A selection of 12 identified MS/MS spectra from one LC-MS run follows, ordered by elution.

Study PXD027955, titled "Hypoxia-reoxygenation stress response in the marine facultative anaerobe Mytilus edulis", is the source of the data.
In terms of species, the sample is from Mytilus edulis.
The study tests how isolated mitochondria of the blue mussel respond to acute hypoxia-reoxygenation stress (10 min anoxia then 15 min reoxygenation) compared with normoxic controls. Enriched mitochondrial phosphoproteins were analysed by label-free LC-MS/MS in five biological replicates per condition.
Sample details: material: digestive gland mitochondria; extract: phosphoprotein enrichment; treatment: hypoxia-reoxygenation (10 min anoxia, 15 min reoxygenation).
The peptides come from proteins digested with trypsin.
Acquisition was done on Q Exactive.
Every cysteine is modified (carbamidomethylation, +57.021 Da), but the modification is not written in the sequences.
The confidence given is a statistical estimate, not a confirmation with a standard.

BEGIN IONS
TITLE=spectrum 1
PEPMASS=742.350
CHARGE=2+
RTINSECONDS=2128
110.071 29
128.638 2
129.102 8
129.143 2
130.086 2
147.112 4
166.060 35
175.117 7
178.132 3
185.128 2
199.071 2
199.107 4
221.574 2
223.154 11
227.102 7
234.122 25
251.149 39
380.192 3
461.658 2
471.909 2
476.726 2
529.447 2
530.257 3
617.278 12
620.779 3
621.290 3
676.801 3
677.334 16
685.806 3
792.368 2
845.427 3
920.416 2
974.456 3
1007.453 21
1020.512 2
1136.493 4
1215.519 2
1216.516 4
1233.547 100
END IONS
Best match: IHPESQDMSANVR
Match probability: 99%
Modified residues: none; Share of listed intensity explained: 70%; Order not shown by the fragments: M8-V12
Interpreted peaks: 1233.55 is y11, 251.15 is b2, 110.07 is imm H, 1007.45 is y9, 677.33 is y6, 617.28 is y11^2, 223.15 is a2, 227.10 is PE internal, 175.12 is y1, 199.11 is PE-28 internal, 1136.49 is y10, 1216.52 is y11-17, 676.80 is y12-18^2, 685.81 is y12^2, 792.37 is y7, 920.42 is y8

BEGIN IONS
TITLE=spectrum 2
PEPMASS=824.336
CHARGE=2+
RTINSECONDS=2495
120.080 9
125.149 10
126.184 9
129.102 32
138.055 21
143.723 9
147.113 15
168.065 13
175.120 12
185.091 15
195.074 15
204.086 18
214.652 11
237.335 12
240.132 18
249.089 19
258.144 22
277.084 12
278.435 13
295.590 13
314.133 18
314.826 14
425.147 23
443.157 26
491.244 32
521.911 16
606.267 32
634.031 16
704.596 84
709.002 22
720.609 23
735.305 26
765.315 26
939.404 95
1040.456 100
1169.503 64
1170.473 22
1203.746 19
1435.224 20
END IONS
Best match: ETTM[Oxidation]ETGFEDTNEK
Match probability: 99%
Modified residues: oxidation on M4; Share of listed intensity explained: 49%; Order not shown by the fragments: E1-M4, G7-F8, T11-E13
Interpreted peaks: 1040.46 is y9, 939.40 is y8, 1169.50 is y10, 491.24 is y4, 606.27 is y5, 129.10 is y1-18, 735.31 is y6, 258.14 is y2-18, 249.09 is TM[Oxidation] internal, 314.13 is b3-18, 147.11 is y1, 277.08 is M[Oxidation]E internal, 120.08 is imm F

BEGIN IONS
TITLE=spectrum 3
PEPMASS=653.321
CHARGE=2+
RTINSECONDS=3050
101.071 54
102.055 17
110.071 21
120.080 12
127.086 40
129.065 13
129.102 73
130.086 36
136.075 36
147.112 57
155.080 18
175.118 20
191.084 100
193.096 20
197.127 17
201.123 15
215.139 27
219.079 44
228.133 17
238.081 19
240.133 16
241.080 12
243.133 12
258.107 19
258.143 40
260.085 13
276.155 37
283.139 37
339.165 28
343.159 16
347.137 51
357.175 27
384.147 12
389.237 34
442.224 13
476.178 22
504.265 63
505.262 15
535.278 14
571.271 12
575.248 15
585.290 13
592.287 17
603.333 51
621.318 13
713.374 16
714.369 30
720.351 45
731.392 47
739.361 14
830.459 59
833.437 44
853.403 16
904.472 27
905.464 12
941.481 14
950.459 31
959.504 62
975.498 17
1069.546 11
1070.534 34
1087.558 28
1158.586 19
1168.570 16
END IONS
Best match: M[Oxidation]AQEVQVDIEK
Match probability: 99%
Modified residues: oxidation on M1; Share of listed intensity explained: 69%; Order not shown by the fragments: none
Interpreted peaks: 191.08 is a2, 129.10 is y1-18, 504.27 is y4, 959.50 is y8, 830.46 is y7, 147.11 is y1, 101.07 is imm Q, 347.14 is b3, 603.33 is y5, 731.39 is y6, 219.08 is b2, 258.14 is y2-18, 283.14 is b3-64, 276.16 is y2, 130.09 is y1-17, 1070.53 is y9-17, 389.24 is y3, 714.37 is y6-17, 339.17 is QEV-18 internal, 1087.56 is y9, 357.18 is QEV internal, 215.14 is IE-28 internal, 476.18 is b4, 258.11 is QE internal, 1158.59 is y10, 155.08 is b2-64, 102.06 is imm E, 228.13 is VQ internal, 713.37 is y6-18, 853.40 is b8-64, 343.16 is QVD internal, 575.25 is b5, 535.28 is y9-18^2, 621.32 is precursor-64^2, 243.13 is IE internal, 1069.55 is y9-18

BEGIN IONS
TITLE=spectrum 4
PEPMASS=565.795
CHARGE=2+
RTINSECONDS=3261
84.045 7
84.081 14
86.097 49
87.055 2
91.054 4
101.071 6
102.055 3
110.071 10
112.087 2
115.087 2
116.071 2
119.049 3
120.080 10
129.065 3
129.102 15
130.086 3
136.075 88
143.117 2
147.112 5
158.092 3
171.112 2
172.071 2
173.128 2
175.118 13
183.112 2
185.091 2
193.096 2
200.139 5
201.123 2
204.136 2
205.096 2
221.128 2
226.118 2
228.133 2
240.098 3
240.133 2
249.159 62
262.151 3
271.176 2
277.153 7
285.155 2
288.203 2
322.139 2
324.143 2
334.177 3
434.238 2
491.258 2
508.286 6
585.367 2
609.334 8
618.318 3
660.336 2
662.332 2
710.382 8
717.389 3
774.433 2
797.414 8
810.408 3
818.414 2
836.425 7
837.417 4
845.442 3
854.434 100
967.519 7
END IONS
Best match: YIGSTTGYIR
Match probability: 99%
Modified residues: none; Share of listed intensity explained: 71%; Order not shown by the fragments: G7-Y8
Interpreted peaks: 854.43 is y8, 136.08 is imm Y, 249.16 is a2, 86.10 is imm L/I, 175.12 is y1, 710.38 is y6, 797.41 is y7, 609.33 is y5, 836.43 is y8-18, 967.52 is y9, 277.15 is b2, 508.29 is y4, 158.09 is y1-17, 334.18 is b3, 271.18 is y2-17, 171.11 is IG internal, 143.12 is IG-28 internal, 434.24 is y3-17, 491.26 is y4-17, 112.09 is imm R-17, 322.14 is TGY internal, 288.20 is y2

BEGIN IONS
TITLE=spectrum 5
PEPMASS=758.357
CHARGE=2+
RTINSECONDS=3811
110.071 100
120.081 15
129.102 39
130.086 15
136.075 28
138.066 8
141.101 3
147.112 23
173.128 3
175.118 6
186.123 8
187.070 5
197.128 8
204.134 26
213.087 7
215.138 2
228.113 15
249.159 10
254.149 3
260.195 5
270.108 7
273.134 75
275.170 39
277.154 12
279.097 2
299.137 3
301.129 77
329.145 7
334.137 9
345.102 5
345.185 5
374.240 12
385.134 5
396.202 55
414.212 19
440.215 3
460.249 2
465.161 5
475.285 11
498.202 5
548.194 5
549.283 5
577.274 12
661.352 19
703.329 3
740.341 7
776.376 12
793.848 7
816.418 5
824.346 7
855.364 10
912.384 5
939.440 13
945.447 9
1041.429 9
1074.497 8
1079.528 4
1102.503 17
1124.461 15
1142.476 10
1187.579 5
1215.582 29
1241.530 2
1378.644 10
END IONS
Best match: HYLYYDGETVAGK
Match probability: 99%
Modified residues: none; Share of listed intensity explained: 81%; Order not shown by the fragments: none
Interpreted peaks: 110.07 is imm H, 301.13 is b2, 273.13 is a2, 396.20 is b3-18, 275.17 is y3, 129.10 is y1-18, 1215.58 is y11, 136.08 is imm Y, 204.13 is y2, 147.11 is y1, 414.21 is b3, 661.35 is y7, 1102.50 is y10, 130.09 is y1-17, 1124.46 is b9-18, 939.44 is y9, 577.27 is b4, 374.24 is y4, 776.38 is y8, 277.15 is YL internal, 475.29 is y5, 1378.64 is y12, 1142.48 is b9, 249.16 is YL-28 internal, 855.36 is b6, 1041.43 is b8, 186.12 is y2-18, 740.34 is b5, 549.28 is a4, 912.38 is b7, 187.07 is GE internal, 465.16 is YDGE internal, 440.22 is YLY internal, 279.10 is YD internal

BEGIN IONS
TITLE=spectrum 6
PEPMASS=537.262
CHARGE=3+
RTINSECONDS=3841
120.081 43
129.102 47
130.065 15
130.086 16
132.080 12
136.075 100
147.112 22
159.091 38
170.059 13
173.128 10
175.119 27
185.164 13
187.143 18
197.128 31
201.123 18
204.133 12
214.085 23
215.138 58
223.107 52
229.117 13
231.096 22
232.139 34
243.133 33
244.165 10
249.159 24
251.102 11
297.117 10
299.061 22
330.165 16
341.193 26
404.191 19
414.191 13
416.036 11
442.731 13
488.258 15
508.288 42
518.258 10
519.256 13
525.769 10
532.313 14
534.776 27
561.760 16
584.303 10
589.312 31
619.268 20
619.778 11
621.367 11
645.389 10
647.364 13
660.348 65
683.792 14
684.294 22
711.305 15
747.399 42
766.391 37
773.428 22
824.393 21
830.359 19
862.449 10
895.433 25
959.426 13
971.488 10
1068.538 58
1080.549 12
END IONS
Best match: WSQQGSYLATFHGK
Match probability: 99%
Modified residues: none; Share of listed intensity explained: 30%; Order not shown by the fragments: W1-Q4, G5-Y7
Interpreted peaks: 136.08 is imm Y, 660.35 is y6, 129.10 is y1-18, 120.08 is imm F, 159.09 is imm W, 589.31 is y5, 341.19 is y3, 147.11 is y1, 773.43 is y7, 130.09 is y1-17, 488.26 is y4, 1080.55 is y10, 204.13 is y2

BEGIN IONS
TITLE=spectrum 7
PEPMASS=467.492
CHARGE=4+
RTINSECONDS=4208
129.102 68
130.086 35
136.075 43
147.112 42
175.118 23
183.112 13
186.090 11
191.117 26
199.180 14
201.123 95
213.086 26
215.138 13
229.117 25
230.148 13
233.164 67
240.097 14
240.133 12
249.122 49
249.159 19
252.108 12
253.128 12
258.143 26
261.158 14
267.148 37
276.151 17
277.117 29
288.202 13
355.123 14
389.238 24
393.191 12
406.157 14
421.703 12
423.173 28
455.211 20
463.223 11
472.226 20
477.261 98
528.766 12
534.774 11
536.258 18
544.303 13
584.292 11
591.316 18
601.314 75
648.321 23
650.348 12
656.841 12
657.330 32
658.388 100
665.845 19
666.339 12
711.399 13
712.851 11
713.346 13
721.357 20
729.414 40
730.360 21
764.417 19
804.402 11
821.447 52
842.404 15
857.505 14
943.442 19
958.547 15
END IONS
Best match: LFFEQDETKKPDIEK
Match probability: 99%
Modified residues: none; Share of listed intensity explained: 36%; Order not shown by the fragments: L1-F2, Q5-D6, P11-D12
Interpreted peaks: 601.31 is y5, 129.10 is y1-18, 233.16 is a2, 147.11 is y1, 729.41 is y6, 130.09 is y1-17, 657.33 is y11-17^2, 258.14 is y2-18, 389.24 is y3, 730.36 is y12^2, 455.21 is PDIE internal, 721.36 is y12-18^2, 665.85 is y11^2, 276.15 is y2, 958.55 is y8, 857.51 is y7, 261.16 is b2, 711.40 is y6-18, 544.30 is y9^2, 656.84 is y11-18^2, 584.29 is y5-17

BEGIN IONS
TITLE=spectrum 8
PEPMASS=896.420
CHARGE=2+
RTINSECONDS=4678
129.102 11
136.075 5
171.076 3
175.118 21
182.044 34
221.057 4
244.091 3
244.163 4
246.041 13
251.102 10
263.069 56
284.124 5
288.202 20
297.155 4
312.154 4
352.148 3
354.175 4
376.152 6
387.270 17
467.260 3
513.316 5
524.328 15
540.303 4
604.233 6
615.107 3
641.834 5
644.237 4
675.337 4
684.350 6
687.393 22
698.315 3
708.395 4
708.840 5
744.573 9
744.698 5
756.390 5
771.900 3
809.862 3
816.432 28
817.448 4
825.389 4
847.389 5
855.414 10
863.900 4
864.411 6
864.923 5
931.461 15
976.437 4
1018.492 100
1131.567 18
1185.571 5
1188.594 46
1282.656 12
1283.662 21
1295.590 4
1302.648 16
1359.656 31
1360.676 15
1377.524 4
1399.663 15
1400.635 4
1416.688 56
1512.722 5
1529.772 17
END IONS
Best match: DM[Oxidation]LGGNGISDEYHVIR
Match probability: 99%
Modified residues: oxidation on M2; Share of listed intensity explained: 67%; Order not shown by the fragments: D1-M2
Interpreted peaks: 1018.49 is y8, 263.07 is b2, 1416.69 is y13, 1188.59 is y10, 1359.66 is y12, 816.43 is y6, 687.39 is y5, 175.12 is y1, 288.20 is y2, 1131.57 is y9, 387.27 is y3, 1529.77 is y14, 1302.65 is y11, 1399.66 is y13-17, 931.46 is y7, 524.33 is y4, 604.23 is b6, 376.15 is b3, 708.84 is y13^2, 1512.72 is y14-17, 136.08 is imm Y, 756.39 is y14-18^2, 644.24 is b7-17, 312.15 is b3-64

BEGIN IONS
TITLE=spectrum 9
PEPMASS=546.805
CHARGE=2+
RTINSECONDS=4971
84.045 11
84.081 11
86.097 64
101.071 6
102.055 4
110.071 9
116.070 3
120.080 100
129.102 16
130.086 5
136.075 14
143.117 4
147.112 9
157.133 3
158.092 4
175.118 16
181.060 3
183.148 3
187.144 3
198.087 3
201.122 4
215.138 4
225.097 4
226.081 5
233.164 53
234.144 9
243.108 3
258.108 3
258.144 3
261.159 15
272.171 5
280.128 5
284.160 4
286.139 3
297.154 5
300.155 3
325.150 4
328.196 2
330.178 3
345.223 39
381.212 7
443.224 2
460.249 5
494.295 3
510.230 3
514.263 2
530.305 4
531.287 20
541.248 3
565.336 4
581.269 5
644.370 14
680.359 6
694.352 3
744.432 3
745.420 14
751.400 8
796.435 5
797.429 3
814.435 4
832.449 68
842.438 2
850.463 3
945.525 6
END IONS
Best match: FLSTIADGIR
Match probability: 99%
Modified residues: none; Share of listed intensity explained: 68%; Order not shown by the fragments: G8-I9
Interpreted peaks: 120.08 is imm F, 832.45 is y8, 86.10 is imm L/I, 233.16 is a2, 345.22 is y3, 531.29 is y5, 175.12 is y1, 261.16 is b2, 644.37 is y6, 745.42 is y7, 945.53 is y9, 460.25 is y4, 201.12 is LS internal, 814.44 is y8-18, 158.09 is y1-17, 215.14 is TI internal, 300.16 is IAD internal, 187.14 is TI-28 internal, 330.18 is b3-18, 286.14 is DGI internal, 514.26 is y5-17, 328.20 is y3-17, 443.22 is y4-17
Likely also present: QNVADALFSK (2+), giving 147.11 is y1, 234.14 is y2, 243.11 is b2, 381.21 is y3, 494.30 is y4, 565.34 is y5, 680.36 is y6, 751.40 is y7, 850.46 is y8

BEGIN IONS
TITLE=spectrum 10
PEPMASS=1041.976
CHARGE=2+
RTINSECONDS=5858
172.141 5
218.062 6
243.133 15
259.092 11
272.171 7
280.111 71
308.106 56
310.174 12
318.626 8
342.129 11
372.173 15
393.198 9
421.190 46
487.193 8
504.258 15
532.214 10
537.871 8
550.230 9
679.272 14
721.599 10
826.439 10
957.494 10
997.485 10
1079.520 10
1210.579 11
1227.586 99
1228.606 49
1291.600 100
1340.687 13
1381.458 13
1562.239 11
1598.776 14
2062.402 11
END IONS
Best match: CFIEEIPDETM[Oxidation]VVGHYK
Match probability: 99%
Modified residues: oxidation on M11; Share of listed intensity explained: 61%; Order not shown by the fragments: C1-F2, P7-D8, E9-V13, G14-H15, Y16-K17
Interpreted peaks: 1291.60 is y11, 280.11 is a2, 308.11 is b2, 421.19 is b3, 372.17 is IEE internal, 504.26 is y4, 243.13 is IE internal, 679.27 is b5, 1598.78 is y14-64, 1340.69 is y12-64, 310.17 is y2, 342.13 is PDE internal, 259.09 is EE internal, 532.21 is b4-18, 1079.52 is y9, 393.20 is a3, 550.23 is b4

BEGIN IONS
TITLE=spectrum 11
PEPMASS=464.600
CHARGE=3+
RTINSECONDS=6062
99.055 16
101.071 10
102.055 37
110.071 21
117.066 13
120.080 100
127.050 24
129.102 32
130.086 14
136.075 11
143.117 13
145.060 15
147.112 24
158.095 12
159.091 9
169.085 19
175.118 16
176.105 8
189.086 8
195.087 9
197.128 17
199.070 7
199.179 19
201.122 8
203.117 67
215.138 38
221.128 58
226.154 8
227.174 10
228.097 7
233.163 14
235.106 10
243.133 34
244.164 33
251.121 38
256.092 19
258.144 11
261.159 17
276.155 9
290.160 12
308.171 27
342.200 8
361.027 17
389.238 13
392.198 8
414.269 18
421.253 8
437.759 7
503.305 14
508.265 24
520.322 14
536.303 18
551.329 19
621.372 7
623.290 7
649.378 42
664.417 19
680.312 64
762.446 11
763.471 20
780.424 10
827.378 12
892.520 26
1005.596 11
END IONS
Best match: GSEILEVLHGLPK
Match probability: 99%
Modified residues: none; Share of listed intensity explained: 33%; Order not shown by the fragments: G1-S2, E3-I4, G10-L11
Interpreted peaks: 102.06 is imm E, 244.16 is y2, 129.10 is y1-18, 308.17 is LHG internal, 892.52 is y8, 147.11 is y1, 127.05 is b2-18, 110.07 is imm H, 763.47 is y7, 256.09 is b3-18, 664.42 is y6, 551.33 is y5, 414.27 is y4, 145.06 is b2, 503.31 is y9^2, 130.09 is y1-17, 117.07 is a2, 1005.60 is y9, 226.15 is y2-18, 421.25 is LHGL internal, 342.20 is LEV internal, 437.76 is y8-18^2
Likely also present: FMLFIEK (2+), giving 276.16 is y2, 389.24 is y3, 392.20 is b3, 536.30 is y4, 780.42 is y6

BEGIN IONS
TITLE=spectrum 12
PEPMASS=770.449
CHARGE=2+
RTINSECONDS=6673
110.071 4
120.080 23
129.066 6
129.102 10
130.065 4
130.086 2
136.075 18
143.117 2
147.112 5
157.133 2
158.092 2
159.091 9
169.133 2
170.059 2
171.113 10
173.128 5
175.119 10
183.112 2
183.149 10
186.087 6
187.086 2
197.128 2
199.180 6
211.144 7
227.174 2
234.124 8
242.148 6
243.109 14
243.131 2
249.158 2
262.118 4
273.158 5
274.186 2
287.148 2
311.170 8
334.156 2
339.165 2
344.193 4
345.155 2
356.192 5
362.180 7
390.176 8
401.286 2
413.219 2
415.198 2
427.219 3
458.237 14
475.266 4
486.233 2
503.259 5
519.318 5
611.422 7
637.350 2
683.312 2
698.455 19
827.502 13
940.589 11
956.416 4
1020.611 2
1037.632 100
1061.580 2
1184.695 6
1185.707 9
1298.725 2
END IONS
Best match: IGANFPIESPIIIR
Match probability: 99%
Modified residues: none; Share of listed intensity explained: 72%; Order not shown by the fragments: I1-G2, P10-I11
Interpreted peaks: 1037.63 is y9, 120.08 is imm F, 698.46 is y6, 243.11 is GAN internal, 827.50 is y7, 940.59 is y8, 183.15 is PI-28 internal, 175.12 is y1, 171.11 is b2, 1185.71 is y10 iso1, 234.12 is NF-28 internal, 390.18 is GANF internal, 211.14 is PI internal, 611.42 is y5, 186.09 is AN internal, 1184.70 is y10, 199.18 is II-28 internal, 242.15 is b3, 129.07 is GA internal, 356.19 is b4, 503.26 is b5, 519.32 is y9^2, 262.12 is NF internal, 475.27 is a5, 427.22 is PIES internal, 1020.61 is y9-17, 486.23 is b5-17, 339.17 is b4-17, 243.13 is IE internal, 1298.73 is y11, 637.35 is PIESPI internal, 401.29 is y3, 143.12 is a2, 227.17 is II internal, 158.09 is y1-17